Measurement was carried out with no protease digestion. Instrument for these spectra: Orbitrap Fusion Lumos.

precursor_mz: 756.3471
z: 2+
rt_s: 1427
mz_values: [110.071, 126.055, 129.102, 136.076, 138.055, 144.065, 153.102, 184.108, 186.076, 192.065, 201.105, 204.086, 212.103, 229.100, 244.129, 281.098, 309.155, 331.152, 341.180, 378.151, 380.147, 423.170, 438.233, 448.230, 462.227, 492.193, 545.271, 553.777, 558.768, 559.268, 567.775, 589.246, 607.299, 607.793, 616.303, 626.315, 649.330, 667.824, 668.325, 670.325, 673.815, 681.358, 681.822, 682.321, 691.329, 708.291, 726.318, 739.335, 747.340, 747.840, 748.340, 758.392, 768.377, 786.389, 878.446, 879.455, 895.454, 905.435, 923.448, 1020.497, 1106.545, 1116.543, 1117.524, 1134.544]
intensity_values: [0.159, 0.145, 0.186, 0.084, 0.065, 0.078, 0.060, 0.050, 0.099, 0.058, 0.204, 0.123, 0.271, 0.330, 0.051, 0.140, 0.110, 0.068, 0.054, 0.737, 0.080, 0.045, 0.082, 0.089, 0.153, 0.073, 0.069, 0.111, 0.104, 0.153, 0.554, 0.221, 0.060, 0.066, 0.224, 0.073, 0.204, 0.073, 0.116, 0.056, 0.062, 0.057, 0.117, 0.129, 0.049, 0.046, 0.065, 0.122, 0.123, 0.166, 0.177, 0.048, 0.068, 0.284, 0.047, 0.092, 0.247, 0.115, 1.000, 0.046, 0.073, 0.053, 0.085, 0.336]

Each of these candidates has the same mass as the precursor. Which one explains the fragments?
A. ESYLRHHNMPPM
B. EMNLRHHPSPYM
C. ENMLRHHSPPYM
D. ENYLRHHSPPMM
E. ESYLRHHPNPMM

E. Matching b and y ions: 8 for A, 2 for B, 1 for C, 6 for D and 14 for E.

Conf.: high
Peak identities:
* 110.071 = immonium H
* 136.076 = immonium Y
* 184.108 = internal PN-CO
* 201.105 = internal PM-CO
* 212.103 = internal PN
* 229.100 = internal PM
* 281.098 = y2
* 309.155 = internal PNP
* 378.151 = y3
* 380.147 = b3
* 462.227 = b7^2+
* 492.193 = y4
* 558.768 = b9-H2O^2+
* 559.268 = b9-NH3^2+
* 567.775 = b9^2+
* 589.246 = y5
* 607.299 = b10-H2O^2+
* 607.793 = b10-NH3^2+
* 616.303 = b10^2+
* 649.330 = b5
* 681.822 = b11^2+
* 682.321 = b11^2+ isotope
* 747.340 = p-H2O^2+
* 747.840 = p-NH3^2+
* 748.340 = p-NH3^2+ isotope
* 758.392 = a6
* 768.377 = b6-H2O
* 786.389 = b6
* 895.454 = a7
* 905.435 = b7-H2O
* 923.448 = b7
* 1020.497 = b8
* 1106.545 = a9
* 1117.524 = b9-NH3
* 1134.544 = b9